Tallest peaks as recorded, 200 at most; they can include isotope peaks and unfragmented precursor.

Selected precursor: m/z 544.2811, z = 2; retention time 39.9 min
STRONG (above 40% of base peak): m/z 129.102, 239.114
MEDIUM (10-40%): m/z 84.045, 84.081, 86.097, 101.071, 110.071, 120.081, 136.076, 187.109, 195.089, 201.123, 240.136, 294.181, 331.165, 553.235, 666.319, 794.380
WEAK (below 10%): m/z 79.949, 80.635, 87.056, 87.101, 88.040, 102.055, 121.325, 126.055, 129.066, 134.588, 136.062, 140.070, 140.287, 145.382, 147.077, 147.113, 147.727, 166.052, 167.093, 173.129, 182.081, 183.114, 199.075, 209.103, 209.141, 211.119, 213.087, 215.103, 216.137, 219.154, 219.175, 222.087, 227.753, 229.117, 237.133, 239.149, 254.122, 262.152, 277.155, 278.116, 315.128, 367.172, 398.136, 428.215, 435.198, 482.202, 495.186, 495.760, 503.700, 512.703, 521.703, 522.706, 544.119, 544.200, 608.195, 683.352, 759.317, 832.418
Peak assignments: {"294.181": "y2 +KF", "239.114": "b2 +TH", "367.172": "b3 +Q", "482.202": "b4 +D", "553.235": "b5 +A", "666.319": "b6 +L", "794.380": "b7 +Q", "277.155": "y2-NH3", "832.418": "y7-NH3", "211.119": "a2", "315.128": "internal QDA", "428.215": "internal QDAL", "84.045": "Q-NH3 immonium", "84.081": "K-NH3 immonium", "86.097": "L/I immonium", "88.040": "D immonium", "101.071": "Q immonium", "110.071": "H immonium", "120.081": "F immonium", "87.101": "L/I immonium+i"}
Best candidate: THQDALQKF, probability 0.99
Mods: none | Chemical formula: C48H74N14O15 | Precursor error: +1.7 ppm | Share of listed intensity explained: 43% | Protein: Pro-interleukin-16 (IL16, Q14005) | Location: 279-287 | Taxon: Homo sapiens

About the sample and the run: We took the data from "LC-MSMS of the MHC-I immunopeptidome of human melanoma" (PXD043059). The sample material stems from Homo sapiens. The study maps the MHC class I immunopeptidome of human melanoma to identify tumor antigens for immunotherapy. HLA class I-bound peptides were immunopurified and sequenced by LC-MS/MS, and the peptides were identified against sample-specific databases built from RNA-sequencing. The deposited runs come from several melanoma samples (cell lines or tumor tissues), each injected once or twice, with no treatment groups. Recorded for this sample: extract: MHC class I immunoprecipitated peptides. The peptides were analyzed without enzymatic digestion. Instrument of acquisition: orbitrap.